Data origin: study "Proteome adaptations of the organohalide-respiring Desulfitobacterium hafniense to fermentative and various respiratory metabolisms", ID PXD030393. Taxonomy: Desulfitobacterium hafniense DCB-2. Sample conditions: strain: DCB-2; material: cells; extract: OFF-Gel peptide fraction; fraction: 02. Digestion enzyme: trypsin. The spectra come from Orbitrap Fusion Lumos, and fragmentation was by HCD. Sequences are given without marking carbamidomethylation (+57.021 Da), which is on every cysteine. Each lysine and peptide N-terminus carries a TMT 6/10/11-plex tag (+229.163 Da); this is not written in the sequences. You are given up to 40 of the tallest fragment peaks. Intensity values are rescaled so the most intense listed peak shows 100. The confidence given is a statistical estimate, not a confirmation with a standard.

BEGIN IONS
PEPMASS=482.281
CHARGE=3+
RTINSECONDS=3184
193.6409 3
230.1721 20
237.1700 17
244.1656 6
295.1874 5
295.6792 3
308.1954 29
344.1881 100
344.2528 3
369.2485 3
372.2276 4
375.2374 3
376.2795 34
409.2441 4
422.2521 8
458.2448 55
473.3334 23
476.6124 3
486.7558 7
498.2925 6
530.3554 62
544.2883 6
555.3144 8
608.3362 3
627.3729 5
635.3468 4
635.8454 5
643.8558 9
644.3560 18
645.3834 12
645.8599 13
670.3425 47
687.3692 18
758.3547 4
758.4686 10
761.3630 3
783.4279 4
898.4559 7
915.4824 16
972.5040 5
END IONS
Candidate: REGDIDGPK (high)
Modified residues: only the fixed ones; Share of listed intensity explained: 77%; Protein match: Iron-sulfur cluster binding protein (Dhaf_3260, B8G1M6); Protein positions: 278-286; Species: Desulfitobacterium hafniense; Order not fixed by the main ion series: E2-D4
Ions assigned: b4++ = 344.19; y3+ = 530.36; b6++ = 458.24; b4-NH3+ = 670.34; y1+ = 376.28; y2+ = 473.33; whole tag = 230.17; b4+ = 687.37; y2++ = 237.17; b6+ = 915.48; y4+ = 645.38; y5+ = 758.47; b3-NH3+ = 555.31; b6-NH3+ = 898.46; b7++ = 486.76; b2-NH3+ = 498.29; y4-H2O+ = 627.37; b7+ = 972.50; b5-NH3+ = 783.43; b1++ = 193.64